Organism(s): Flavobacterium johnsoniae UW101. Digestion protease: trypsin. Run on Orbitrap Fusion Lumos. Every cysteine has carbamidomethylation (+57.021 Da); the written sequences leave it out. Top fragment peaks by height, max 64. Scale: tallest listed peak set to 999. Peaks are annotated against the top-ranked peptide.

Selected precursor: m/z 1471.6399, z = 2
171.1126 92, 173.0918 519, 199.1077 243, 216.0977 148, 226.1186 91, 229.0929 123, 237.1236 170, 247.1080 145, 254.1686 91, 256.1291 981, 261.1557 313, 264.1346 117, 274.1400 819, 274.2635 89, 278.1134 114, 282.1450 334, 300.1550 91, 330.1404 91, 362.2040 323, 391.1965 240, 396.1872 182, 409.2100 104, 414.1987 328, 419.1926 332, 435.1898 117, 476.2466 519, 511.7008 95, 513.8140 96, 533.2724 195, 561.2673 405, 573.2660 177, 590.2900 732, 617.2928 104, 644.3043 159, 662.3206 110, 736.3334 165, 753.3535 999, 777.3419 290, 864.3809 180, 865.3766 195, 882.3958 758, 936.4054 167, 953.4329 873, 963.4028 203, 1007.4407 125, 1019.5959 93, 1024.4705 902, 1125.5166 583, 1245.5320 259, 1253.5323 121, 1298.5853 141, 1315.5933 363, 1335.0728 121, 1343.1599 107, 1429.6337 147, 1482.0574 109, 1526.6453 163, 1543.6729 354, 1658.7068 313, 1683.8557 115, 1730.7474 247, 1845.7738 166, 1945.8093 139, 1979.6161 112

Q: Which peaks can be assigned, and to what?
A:
y2 +NK 261.1557
y3 +T 362.2040
y4 +N 476.2466
y5 +N 590.2900
y6 +Y 753.3535
y7 +E 882.3958
y8 +A 953.4329
y9 +A 1024.4705
y10 +T 1125.5166
y11 +W(kyn) 1315.5933
y12 +N 1429.6337
y13 +N 1543.6729
y14 +D 1658.7068
y15^2 +A 865.3766
y17 +TD 1945.8093
y22^2 1253.5323
y23^2 +Y 1335.0728
b2 +TA 173.0918
b3 +T 274.1400
y5-NH3 573.2660
y6-NH3 736.3334
y7-H2O 864.3809
y8-NH3 936.4054
y9-NH3 1007.4407
y13-NH3 1526.6453
b3-H2O 256.1291
b4-H2O 419.1926
b6-H2O 617.2928
internal PT-CO 171.1126
internal PT 199.1077
internal TN 216.0977
internal NN 229.0929
internal YN 278.1134
internal PTT-H2O 282.1450
internal PTT 300.1550
internal NNT 330.1404
internal PTTN 414.1987
internal FTDA 435.1898
internal PTTNF 561.2673

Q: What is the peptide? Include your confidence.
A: TATYPTTNFTDADNNW(kyn)TAAEYNNTNK
Posterior probability: 90%
Not ruled out: none

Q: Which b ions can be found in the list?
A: b2 and b3.